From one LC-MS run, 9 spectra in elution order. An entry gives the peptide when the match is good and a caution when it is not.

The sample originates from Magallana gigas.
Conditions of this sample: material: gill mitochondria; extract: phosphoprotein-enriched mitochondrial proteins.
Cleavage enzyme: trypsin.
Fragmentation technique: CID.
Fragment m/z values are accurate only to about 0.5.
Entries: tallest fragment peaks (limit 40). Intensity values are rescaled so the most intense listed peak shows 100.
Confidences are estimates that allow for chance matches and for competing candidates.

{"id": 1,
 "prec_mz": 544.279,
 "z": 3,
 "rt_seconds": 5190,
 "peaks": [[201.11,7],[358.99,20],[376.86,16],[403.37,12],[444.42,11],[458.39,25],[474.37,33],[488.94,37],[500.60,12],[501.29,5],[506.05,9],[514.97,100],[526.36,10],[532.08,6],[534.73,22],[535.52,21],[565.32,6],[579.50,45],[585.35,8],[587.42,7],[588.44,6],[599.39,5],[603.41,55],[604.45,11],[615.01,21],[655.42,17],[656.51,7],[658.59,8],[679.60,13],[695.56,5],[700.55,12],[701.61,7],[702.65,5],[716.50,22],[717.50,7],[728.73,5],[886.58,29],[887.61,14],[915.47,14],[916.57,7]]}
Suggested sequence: LHQEFPYLEAEVR
Assignment confidence: confident
Alternatives: nothing close
Bonds covered: 7 of 12; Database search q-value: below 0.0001; Precursor neutral mass: 1629.815 Da; Stretches of unproven order: L1-F5, V12-R13
Fragment matches:
  358.99 y6²⁺
  376.86 b6²⁺
  403.37 y3
  458.39 b7²⁺
  474.37 y4
  488.94 y8²⁺
  506.05 b8-H2O²⁺
  514.97 b8²⁺
  579.50 b9²⁺
  585.35 y5-H2O
  603.41 y5
  604.45 y5 M+1
  615.01 b10²⁺
  655.42 b5
  656.51 b5 M+1
  679.60 b11²⁺
  716.50 y6
  717.50 y6 M+1
  915.47 b7
  916.57 b7 M+1

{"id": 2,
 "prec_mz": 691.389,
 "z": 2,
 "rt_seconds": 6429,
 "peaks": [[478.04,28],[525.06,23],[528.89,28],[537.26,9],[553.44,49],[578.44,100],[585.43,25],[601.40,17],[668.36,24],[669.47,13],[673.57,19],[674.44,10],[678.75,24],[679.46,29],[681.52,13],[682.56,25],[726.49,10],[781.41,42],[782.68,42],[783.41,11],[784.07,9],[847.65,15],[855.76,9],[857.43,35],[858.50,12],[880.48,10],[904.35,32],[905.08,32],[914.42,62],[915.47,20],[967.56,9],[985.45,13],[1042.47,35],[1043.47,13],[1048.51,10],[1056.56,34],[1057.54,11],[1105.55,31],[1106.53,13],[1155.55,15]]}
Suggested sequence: LILGAGPDDIELR
Assignment confidence: fairly confident
Alternatives: nothing close
Bonds covered: 5 of 12; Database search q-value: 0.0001; Precursor neutral mass: 1380.763 Da; Stretches of unproven order: P7-R13
Fragment matches:
  578.44 y11²⁺
  682.56 prec-H2O²⁺
  857.43 y7
  858.50 y7 M+1
  914.42 y8
  915.47 y8 M+1
  985.45 y9
  1042.47 y10
  1043.47 y10 M+1
  1155.55 y11

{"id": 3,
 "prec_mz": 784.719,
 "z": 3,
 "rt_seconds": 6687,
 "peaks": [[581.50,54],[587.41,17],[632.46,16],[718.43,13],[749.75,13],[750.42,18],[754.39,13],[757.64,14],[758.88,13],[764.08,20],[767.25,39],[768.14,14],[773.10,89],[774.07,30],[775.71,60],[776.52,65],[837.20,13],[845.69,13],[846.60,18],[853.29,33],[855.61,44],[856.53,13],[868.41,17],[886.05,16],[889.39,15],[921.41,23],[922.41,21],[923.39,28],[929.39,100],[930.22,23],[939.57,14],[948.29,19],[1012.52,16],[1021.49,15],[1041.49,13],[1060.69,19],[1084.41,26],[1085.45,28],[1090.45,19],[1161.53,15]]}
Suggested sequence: DTLQGQFQATTPQQEFANISK
Assignment confidence: tentative
Alternatives: nothing close
Precursor neutral mass: 2351.135 Da
Fragment matches:
  581.50 y10²⁺
  587.41 b11-H2O²⁺
  764.08 b14-H2O²⁺
  773.10 b14²⁺
  855.61 y15²⁺
  948.29 y17²⁺
  1090.45 b10
  1161.53 y10

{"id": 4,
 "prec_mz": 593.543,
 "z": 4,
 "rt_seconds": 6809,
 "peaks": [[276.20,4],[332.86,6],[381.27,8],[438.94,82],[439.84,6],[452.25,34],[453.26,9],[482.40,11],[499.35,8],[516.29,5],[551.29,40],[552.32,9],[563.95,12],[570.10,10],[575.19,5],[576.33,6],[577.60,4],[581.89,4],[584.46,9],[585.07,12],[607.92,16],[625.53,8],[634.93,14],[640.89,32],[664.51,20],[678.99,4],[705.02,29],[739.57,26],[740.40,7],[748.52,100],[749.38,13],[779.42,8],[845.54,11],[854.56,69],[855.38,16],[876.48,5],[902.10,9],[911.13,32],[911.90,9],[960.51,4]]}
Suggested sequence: FWAHEHFNLPESPDIVAFSK
Assignment confidence: fairly confident
Alternatives: nothing close
Bonds covered: 7 of 19; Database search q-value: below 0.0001; Precursor neutral mass: 2370.143 Da; Stretches of unproven order: F1-E11, F18-K20
Fragment matches:
  276.20 y5²⁺
  332.86 y6²⁺
  381.27 y3
  438.94 y8²⁺
  452.25 y4
  453.26 y4 M+1
  482.40 y9²⁺
  499.35 b12³⁺
  551.29 y5
  552.32 y5 M+1
  570.10 b14³⁺
  607.92 b15³⁺
  664.51 y6
  705.02 b11²⁺
  739.57 b12-H2O²⁺
  748.52 b12²⁺
  779.42 y7
  845.54 b14-H2O²⁺
  854.56 b14²⁺
  876.48 y8
  902.10 b15-H2O²⁺
  911.13 b15²⁺
  960.51 b16²⁺

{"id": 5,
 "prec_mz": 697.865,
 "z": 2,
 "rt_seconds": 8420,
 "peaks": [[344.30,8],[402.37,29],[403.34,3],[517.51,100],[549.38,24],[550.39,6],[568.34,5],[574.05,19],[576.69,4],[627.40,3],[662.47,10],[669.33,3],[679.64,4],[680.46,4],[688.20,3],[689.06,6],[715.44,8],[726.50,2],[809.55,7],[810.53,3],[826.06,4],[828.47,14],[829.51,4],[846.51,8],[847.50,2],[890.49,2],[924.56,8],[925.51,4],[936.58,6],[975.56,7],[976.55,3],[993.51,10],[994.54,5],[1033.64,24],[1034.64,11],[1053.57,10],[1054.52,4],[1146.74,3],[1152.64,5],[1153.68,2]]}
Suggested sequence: ELVEDFLFPASK
Assignment confidence: confident
Alternatives: nothing close
Bonds covered: 7 of 11; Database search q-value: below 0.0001; Precursor neutral mass: 1393.715 Da; Stretches of unproven order: E1-L2, P9-K12
Fragment matches:
  402.37 y4
  403.34 y4 M+1
  549.38 y5
  550.39 y5 M+1
  568.34 b5-H2O
  662.47 y6
  689.06 prec-H2O²⁺
  715.44 b6-H2O
  809.55 y7
  810.53 y7 M+1
  828.47 b7-H2O
  846.51 b7
  847.50 b7 M+1
  924.56 y8
  925.51 y8 M+1
  975.56 b8-H2O
  993.51 b8
  994.54 b8 M+1
  1053.57 y9
  1054.52 y9 M+1
  1152.64 y10
  1153.68 y10 M+1

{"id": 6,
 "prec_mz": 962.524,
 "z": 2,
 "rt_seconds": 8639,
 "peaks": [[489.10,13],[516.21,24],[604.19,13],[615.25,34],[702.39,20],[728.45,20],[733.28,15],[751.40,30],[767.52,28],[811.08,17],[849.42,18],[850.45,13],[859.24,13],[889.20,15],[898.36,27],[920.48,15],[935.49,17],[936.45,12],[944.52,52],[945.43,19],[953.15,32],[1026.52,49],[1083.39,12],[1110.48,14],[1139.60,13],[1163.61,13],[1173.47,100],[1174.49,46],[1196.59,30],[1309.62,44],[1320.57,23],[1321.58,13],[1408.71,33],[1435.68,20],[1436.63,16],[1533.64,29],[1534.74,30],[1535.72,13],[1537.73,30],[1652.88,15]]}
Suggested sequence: VVEELSQLGQLLVEDPR
Assignment confidence: confident
Alternatives: nothing close
Bonds covered: 8 of 16; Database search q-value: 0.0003; Precursor neutral mass: 1923.033 Da; Stretches of unproven order: V1-Q7, G9-Q10, P16-R17
Fragment matches:
  516.21 y4
  615.25 y5
  728.45 y6
  898.36 b8
  953.15 prec-H2O²⁺
  1026.52 y9
  1083.39 b10
  1139.60 y10
  1196.59 b11
  1309.62 b12
  1408.71 b13
  1537.73 b14
  1652.88 b15

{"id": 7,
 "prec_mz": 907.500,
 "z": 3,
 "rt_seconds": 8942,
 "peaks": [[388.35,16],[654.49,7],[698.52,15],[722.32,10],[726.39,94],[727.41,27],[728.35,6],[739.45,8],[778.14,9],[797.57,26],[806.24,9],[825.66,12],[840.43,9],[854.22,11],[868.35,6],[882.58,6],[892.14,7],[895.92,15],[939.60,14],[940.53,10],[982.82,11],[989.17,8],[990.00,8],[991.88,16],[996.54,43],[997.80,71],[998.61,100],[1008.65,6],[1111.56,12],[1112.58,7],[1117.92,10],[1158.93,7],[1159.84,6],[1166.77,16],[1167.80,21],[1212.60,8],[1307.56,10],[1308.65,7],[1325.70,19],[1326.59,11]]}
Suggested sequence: LIADNLVEDGATIQTGIGNVPAAVLQK
Assignment confidence: fairly confident
Alternatives: nothing close
Bonds covered: 12 of 26; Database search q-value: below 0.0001; Precursor neutral mass: 2719.478 Da; Stretches of unproven order: L1-V7, D9-A11, Q14-T15, G16-I17, P21-A23, L25-K27
Fragment matches:
  388.35 y3
  654.49 b13-H2O²⁺
  698.52 y14²⁺
  722.32 b7-NH3
  726.39 y7
  739.45 b7
  778.14 b15²⁺
  797.57 b16-H2O²⁺
  825.66 y8
  854.22 b17-H2O²⁺
  868.35 b8
  882.58 b18-H2O²⁺
  939.60 y9
  940.53 y9 M+1
  989.17 b20-H2O²⁺
  991.88 y20²⁺
  996.54 y10
  997.80 b20²⁺
  1111.56 b11
  1112.58 b11 M+1
  1117.92 b23²⁺
  1166.77 y12
  1212.60 b12
  1325.70 b13
  1326.59 b13 M+1

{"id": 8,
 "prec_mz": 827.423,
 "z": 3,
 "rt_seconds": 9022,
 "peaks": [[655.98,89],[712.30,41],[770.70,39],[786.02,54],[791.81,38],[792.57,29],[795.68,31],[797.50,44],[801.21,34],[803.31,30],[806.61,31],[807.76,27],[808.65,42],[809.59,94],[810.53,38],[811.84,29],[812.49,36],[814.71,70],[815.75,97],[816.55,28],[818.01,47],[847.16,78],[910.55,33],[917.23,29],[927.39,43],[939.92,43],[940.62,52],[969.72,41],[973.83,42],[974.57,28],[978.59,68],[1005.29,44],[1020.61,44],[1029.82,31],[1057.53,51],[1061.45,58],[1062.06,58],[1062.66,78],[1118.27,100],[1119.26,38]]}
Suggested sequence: NPEIAPVM[Oxidation]TNNLLFIDTSAFTR
Assignment confidence: fairly confident
Alternatives: nothing close
Bonds covered: 6 of 21; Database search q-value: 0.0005; Precursor neutral mass: 2479.247 Da; Stretches of unproven order: N1-A5, P6-L12, D16-A19, F20-R22
Fragment matches:
  655.98 b12²⁺
  786.02 b14²⁺
  797.50 y7
  910.55 y8
  978.59 y17²⁺
  1029.82 b19²⁺
  1057.53 y9

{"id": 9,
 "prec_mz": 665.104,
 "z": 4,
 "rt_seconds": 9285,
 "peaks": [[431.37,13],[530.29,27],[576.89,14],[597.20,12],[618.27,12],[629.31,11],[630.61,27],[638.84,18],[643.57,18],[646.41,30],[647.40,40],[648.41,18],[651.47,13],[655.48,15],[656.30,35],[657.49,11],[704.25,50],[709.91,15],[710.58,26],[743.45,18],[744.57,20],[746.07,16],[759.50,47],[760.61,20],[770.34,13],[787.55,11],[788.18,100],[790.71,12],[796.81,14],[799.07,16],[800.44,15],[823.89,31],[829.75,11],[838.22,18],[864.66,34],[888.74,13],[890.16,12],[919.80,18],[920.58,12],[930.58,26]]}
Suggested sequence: VAVIEPSETHYYQPLWTLVGGGIK
Assignment confidence: fairly confident
Alternatives: nothing close
Bonds covered: 5 of 23; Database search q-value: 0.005; Precursor neutral mass: 2656.387 Da; Stretches of unproven order: V1-L15, G20-K24
Fragment matches:
  431.37 y5
  530.29 y6
  643.57 y7
  744.57 y8
  759.50 b13²⁺ or y20³⁺
  864.66 b15²⁺
  930.58 y9